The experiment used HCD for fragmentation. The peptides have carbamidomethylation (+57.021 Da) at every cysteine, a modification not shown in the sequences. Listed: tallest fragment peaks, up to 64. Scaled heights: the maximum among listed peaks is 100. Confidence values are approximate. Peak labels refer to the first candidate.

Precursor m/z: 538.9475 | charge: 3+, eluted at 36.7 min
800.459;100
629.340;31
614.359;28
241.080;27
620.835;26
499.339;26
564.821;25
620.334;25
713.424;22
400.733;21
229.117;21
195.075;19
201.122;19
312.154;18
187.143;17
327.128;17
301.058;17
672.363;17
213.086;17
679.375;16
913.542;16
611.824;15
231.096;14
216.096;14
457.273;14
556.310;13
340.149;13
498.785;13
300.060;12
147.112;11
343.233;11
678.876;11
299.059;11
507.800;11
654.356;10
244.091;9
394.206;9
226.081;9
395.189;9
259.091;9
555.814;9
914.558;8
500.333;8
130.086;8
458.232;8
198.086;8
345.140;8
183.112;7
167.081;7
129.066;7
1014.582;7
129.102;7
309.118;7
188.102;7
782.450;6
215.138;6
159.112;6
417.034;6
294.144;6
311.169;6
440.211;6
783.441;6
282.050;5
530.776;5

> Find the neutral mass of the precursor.
Taking the proton mass 1.00728 off the m/z and then multiplying by 3 gives 1613.821 Da.

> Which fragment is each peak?
y1 +K 147.112, y3 +PV 343.233, y4 +R 499.339, y5 +D 614.359, y6 +V 713.424, y7 +S 800.459, y7^2 400.733, y8 +I 913.542, y8^2 457.273, y9 +T 1014.582, y9^2 507.800, y10^2 +N 564.821, y11^2 +E 629.340, y12^2 +V 678.876, b2 +EE 259.091, y1-18 129.102, y1-17 130.086, y7-18 782.450, y7-17 783.441, y10-18^2 555.814, y10-17^2 556.310, y11-18^2 620.334, y11-17^2 620.835, b2-18 241.080, b3-18 340.149, a2 231.096, internal IS-18 183.112, internal TI-28 187.143, internal NT-28 188.102, internal NT-18 198.086, internal IS 201.122, internal TI 215.138, internal NT 216.096, internal EN-18 226.081, internal EV 229.117, internal EN 244.091, internal ENT-18 327.128, internal ENT 345.140, internal SVDR 458.232, y12^2 iso1 679.375

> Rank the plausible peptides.
#1 EEVENTISVDRPVK: almost certain, 99%

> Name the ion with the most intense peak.
The annotation at m/z 800.459 is y7, which stands for the last 7 residues (SVDRPVK), charge 1+.

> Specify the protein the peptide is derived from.
Calpain-3 (CAPN3, P20807), residues 582 to 595.